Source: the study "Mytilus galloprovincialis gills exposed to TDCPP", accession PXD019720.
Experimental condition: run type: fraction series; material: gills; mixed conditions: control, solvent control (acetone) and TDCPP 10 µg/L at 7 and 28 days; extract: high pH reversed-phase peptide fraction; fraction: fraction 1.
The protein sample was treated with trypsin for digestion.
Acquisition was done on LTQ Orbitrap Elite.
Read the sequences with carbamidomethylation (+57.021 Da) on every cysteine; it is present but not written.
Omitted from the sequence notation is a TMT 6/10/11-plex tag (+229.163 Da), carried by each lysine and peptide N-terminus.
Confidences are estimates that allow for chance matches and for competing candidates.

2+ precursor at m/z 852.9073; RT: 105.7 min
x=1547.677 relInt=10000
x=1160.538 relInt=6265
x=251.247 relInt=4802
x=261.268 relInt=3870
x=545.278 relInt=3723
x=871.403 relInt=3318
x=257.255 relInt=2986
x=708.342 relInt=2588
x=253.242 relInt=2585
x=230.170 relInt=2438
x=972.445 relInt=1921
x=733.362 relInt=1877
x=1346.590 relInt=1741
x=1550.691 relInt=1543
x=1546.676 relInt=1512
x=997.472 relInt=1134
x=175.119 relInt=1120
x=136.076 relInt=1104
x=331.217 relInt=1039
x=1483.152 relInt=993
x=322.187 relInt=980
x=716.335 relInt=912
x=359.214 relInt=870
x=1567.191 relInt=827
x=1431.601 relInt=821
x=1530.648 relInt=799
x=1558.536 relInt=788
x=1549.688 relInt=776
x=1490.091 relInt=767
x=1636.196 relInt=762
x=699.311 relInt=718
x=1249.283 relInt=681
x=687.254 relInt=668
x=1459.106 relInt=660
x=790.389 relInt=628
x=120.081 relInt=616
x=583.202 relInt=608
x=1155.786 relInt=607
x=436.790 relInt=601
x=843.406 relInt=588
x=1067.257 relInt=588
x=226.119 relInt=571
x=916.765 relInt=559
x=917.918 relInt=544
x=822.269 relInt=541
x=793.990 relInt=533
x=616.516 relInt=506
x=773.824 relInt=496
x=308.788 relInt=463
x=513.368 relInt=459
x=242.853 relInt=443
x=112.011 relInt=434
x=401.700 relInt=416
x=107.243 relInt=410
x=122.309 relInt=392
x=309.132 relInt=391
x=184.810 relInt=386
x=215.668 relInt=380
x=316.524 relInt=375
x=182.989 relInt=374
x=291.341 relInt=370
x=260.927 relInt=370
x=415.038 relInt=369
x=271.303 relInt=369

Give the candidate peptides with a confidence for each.
EADYYTPQGEFR
Assignment confidence: confident, 99%
Other contenders: none found

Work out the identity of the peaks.
120.081 Imm-F | 136.076 Imm-Y | 175.119 y1 | 230.170 whole tag | 322.187 y2 | 331.217 a1 | 359.214 b1 | 545.278 b3 | 708.342 b4 | 716.335 y6-NH3 | 733.362 y6 | 843.406 a5 | 871.403 b5 | 972.445 b6 | 997.472 y8 | 1160.538 y9 | 1346.590 y11

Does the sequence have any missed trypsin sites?
Count: 0.

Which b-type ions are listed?
b1, b3, b4, b5 and b6.